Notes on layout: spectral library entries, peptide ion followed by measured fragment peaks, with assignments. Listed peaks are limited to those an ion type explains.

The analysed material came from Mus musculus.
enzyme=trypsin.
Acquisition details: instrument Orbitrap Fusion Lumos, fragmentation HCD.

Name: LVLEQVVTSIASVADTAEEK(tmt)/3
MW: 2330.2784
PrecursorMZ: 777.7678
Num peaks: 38
159.113 9 SV-CO internal
173.092 8 TA internal
173.128 8 VT-CO internal
185.165 46 a2+
187.108 7 SV internal
201.123 11 VT internal
213.160 38 b2+
215.139 7 LE-CO internal
228.134 6 QV internal
230.170 45 whole tag
240.098 8 EQ-H2O internal
243.134 16 LE internal
258.109 14 EQ internal
326.244 10 b3+
339.166 9 EQV-H2O internal
342.202 8 VLE internal
357.177 6 EQV internal
371.193 27 LEQ internal
376.276 95 y1+
470.261 18 VLEQ internal
487.307 7 y2-H2O+
505.318 84 y2+
583.345 19 b5+
616.350 15 y3-H2O+
634.361 100 y3+
682.413 31 b6+
705.397 63 y4+
781.481 27 b7+
788.435 7 y5-H2O+
806.444 43 y5+
864.519 11 b8-H2O+
903.460 14 y6-H2O+
921.471 53 y6+
951.550 15 b9-H2O+
974.497 21 y7-H2O+
992.508 53 y7+
1178.607 11 y9+
1249.645 7 y10+
How sure: high